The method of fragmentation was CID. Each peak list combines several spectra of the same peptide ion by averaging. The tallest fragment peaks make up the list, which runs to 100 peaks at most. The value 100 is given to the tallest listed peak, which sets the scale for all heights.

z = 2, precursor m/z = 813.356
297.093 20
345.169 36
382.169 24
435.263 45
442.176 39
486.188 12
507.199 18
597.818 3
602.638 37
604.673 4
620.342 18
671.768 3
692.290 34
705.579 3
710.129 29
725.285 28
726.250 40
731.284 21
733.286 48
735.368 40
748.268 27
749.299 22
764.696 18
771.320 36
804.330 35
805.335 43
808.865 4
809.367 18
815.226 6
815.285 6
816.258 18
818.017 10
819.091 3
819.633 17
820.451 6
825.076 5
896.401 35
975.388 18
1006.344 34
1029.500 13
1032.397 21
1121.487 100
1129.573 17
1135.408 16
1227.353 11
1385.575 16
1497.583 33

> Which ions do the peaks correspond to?
ion	m/z
b3	345.17
y3	435.26
y6	620.34
b6	731.28
y7	735.37
y13^2	749.30
p-H2O^2	804.33
b8	1006.34
y10	1121.49
y13	1497.58

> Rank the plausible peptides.
KDTC[+57.0215]PEC[+57.0215]DGAGFIR
Certainty: 99%
Could also be: none in contention